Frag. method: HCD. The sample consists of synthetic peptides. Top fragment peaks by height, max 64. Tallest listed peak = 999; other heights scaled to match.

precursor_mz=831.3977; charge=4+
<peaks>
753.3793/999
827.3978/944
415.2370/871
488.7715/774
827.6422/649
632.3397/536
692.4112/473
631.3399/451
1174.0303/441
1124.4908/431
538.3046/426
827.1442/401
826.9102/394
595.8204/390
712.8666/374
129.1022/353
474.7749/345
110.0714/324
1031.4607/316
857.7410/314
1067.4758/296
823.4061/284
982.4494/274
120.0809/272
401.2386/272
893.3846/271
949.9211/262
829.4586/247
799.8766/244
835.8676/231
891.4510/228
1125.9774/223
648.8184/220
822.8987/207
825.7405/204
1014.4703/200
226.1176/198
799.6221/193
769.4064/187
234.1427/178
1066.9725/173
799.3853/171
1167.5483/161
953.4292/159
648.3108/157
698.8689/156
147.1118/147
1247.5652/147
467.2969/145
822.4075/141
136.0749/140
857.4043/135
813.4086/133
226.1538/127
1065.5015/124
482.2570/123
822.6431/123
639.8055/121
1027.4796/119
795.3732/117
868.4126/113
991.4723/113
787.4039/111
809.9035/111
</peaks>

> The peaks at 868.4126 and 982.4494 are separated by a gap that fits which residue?
The match is asparagine (N): gap 114.0368, residue mass 114.0429.

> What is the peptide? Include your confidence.
1. KPQLPQHFVDAYLDEMDQGKNDPSSTFSK | 99%

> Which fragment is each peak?
753.3793 (y7), 827.3978 (prec-NH3++++ isotope), 415.2370 (b7++), 488.7715 (b8++), 827.6422 (prec-NH3++++ 2nd isotope), 692.4112 (b6), 631.3399 (b11++), 1174.0303 (y21++), 1124.4908 (y20++), 538.3046 (b9++), 827.1442 (prec-NH3++++), 826.9102 (b14++), 595.8204 (b10++), 712.8666 (b12++), 129.1022 (y1-H2O), 110.0714 (H immonium), 1031.4607 (y18++), 857.7410 (b22+++ isotope), 1067.4758 (y19++ isotope), 982.4494 (y9), 120.0809 (F immonium), 893.3846 (y16++), 949.9211 (y17++), 829.4586 (b7), 835.8676 (y15++), 891.4510 (b15++), 648.8184 (y12++ isotope), 1014.4703 (b17++), 226.1176 (int PQ), 769.4064 (b13++), 234.1427 (y2), 1066.9725 (y19++), 1167.5483 (y11), 648.3108 (y12++), 147.1118 (y1), 1247.5652 (y22++), 467.2969 (b4), 136.0749 (Y immonium), 857.4043 (b22+++), 226.1538 (b2), 1065.5015 (y28+++), 482.2570 (y4), 639.8055 (y12-NH3++), 868.4126 (y8)

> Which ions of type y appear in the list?
y1, y2, y4, y7, y8, y9, y11, y12, y15, y16, y17, y18, y19, y20, y21, y22 and y28.

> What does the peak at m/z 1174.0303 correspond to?
Peak at m/z 1174.0303, assigned y21++: the last 21 residues (VDAYLDEMDQGKNDPSSTFSK), charge 2+.

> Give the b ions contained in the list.
b2, b4, b6, b7, b8, b9, b10, b11, b12, b13, b14, b15, b17 and b22.